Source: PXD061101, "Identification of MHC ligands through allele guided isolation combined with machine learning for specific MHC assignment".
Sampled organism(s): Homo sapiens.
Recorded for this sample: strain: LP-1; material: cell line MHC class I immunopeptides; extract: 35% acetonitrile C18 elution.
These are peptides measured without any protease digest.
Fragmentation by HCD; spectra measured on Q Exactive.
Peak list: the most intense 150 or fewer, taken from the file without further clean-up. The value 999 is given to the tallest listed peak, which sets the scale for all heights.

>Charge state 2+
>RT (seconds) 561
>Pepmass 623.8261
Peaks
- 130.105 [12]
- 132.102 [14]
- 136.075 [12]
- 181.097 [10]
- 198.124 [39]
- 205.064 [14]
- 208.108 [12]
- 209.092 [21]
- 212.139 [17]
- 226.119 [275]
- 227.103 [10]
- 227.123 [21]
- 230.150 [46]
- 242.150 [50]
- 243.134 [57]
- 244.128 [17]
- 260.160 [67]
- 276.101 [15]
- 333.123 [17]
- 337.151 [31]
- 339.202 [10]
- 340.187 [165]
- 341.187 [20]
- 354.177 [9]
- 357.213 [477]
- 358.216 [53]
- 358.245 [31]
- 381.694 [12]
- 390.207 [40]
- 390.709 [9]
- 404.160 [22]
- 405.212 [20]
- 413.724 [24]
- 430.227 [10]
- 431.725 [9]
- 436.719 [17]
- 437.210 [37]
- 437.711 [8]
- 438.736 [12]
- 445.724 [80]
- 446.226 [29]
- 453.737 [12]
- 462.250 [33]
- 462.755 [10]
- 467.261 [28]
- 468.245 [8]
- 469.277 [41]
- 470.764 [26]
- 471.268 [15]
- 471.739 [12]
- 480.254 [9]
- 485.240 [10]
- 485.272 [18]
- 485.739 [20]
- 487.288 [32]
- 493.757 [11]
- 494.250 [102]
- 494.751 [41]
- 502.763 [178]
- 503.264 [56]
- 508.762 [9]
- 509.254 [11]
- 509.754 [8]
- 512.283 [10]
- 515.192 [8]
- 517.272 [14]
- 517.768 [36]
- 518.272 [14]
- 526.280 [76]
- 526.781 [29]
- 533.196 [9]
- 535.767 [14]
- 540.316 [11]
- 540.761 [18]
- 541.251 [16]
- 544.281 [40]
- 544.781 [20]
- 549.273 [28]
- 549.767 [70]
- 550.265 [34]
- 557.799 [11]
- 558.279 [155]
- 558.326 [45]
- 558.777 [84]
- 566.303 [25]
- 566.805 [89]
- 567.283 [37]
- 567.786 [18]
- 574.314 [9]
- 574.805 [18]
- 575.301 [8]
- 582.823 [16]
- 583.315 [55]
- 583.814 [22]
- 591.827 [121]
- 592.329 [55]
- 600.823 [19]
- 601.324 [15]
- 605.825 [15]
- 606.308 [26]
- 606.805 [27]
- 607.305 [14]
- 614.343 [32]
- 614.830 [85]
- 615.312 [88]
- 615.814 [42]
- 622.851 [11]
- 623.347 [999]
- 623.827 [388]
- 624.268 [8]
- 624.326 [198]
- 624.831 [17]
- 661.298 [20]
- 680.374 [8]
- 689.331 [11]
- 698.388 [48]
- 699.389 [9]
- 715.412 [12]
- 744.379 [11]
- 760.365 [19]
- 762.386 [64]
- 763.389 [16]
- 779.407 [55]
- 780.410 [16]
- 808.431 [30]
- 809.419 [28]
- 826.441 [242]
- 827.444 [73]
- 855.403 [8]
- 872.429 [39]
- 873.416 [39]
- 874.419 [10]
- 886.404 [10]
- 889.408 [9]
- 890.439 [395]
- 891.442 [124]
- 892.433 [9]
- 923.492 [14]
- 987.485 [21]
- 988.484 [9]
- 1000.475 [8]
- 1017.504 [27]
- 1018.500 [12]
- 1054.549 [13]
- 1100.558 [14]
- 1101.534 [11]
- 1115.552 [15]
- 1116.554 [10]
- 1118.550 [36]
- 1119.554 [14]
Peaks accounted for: 132.10 y1 | 198.12 internal QP-28 | 205.06 internal GM[+15.9949] | 212.14 b2-18 | 226.12 internal QP | 227.12 internal QP isotope | 230.15 b2 | 242.15 y2-18 | 243.13 y2-17 | 260.16 y2 | 276.10 internal M[+15.9949]Q | 333.12 internal GM[+15.9949]Q | 339.20 y3-18 | 340.19 y3-17 | 341.19 y3-17 isotope | 354.18 internal QPQ | 357.21 y3 | 358.22 y3 isotope | 358.25 b3 | 381.69 b7^2+ | 404.16 internal AGM[+15.9949]Q | 430.23 internal TKEA | 436.72 b8-18^2+ | 437.21 b8-17^2+ | 437.71 b8-17^2+ isotope | 445.72 b8^2+ | 446.23 b8^2+ isotope | 467.26 y4-18 | 468.25 y4-17 | 469.28 b4-18 | 485.24 b9-18^2+ | 485.27 y4 | 485.74 b9-17^2+ | 487.29 b4 | 494.25 b9^2+ | 494.75 b9^2+ isotope | 509.25 y9^2+ | 509.75 y9^2+ isotope | 540.32 b5-18 | 549.27 b10-18^2+ | 549.77 b10-17^2+ | 550.27 b10-17^2+ isotope | 558.28 b10^2+ | 558.33 b5 | 558.78 b10^2+ isotope | 591.83 parent-64^2+ | 592.33 parent-64^2+ isotope | 615.31 parent-17^2+ | 615.81 parent-17^2+ isotope | 623.83 parent^2+ | 624.33 parent^2+ isotope | 624.83 parent^2+ 2nd isotope | 689.33 y6 | 698.39 b7-64 | 699.39 b7-64 isotope | 760.37 y7 | 762.39 b7 | 763.39 b7 isotope | 826.44 b8-64 | 827.44 b8-64 isotope | 872.43 b8-18 | 873.42 b8-17 | 874.42 b8-17 isotope | 889.41 y8 | 890.44 b8 | 891.44 b8 isotope | 923.49 b9-64 | 987.49 b9 | 988.48 b9 isotope | 1000.48 y9-17 | 1017.50 y9 | 1018.50 y9 isotope | 1054.55 y10-64 | 1101.53 y10-17 | 1115.55 b10 | 1116.55 b10 isotope | 1118.55 y10 | 1119.55 y10 isotope
Suggested sequence: KTKEAGM[+15.9949]QPQL
How sure: confident, 99%
Runners-up: none
Formula: C52H91N15O18S; Theoretical neutral mass: 1245.6387 Da; Precursor mass error: -0.9 ppm; Bonds covered: 9 of 10; From protein: Hypoxia up-regulated protein 1 (HYOU1, Q9Y4L1); Location: 249-259